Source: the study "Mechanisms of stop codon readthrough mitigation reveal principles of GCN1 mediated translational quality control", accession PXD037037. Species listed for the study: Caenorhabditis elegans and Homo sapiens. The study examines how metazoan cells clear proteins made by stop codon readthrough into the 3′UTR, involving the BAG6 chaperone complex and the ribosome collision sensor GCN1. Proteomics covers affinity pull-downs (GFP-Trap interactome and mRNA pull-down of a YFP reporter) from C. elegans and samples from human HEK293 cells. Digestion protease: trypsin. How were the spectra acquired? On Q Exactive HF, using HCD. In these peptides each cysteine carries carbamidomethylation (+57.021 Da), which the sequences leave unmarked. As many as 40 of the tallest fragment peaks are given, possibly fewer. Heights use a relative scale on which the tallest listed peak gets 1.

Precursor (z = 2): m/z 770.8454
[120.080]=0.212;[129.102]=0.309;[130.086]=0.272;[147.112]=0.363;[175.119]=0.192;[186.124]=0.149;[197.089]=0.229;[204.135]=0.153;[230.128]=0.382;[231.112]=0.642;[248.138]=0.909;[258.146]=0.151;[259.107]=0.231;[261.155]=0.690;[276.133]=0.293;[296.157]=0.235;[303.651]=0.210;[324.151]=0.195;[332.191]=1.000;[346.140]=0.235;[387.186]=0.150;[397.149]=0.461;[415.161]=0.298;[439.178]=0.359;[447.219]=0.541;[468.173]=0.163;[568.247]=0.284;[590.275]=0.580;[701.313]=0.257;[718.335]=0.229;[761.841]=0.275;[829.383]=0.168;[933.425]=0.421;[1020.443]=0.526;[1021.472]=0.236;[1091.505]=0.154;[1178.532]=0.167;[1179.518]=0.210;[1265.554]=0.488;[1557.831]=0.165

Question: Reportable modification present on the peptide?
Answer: The answer is no.

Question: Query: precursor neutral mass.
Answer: From (m/z − 1.00728) × 2 we get 1539.676 Da.

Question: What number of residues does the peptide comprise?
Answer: Residue count: 14.

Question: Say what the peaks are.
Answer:
- a2, 248.138
- y5, 590.275
- y9, 1020.443
- b12, 1265.554
- y8, 933.425
- y1, 147.112
- y1-H2O, 129.102
- b2, 276.133
- p-H2O^2, 761.841
- y1-NH3, 130.086
- y6-NH3, 701.313
- b3-NH3, 346.140
- b2-NH3, 259.107
- y6, 718.335
- immonium F, 120.080
- y11, 1178.532
- y10, 1091.505
- y2-H2O, 258.146
- y3-H2O, 387.186

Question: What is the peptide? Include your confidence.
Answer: QFSSASSQQGQEEK [almost certain, 99%]

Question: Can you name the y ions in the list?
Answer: y1, y5, y6, y8, y9, y10 and y11.

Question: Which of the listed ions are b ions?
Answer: b2 and b12.

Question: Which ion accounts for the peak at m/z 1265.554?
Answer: The peak at m/z 1265.554 is b12: the first 12 residues (QFSSASSQQGQE), charge 1+.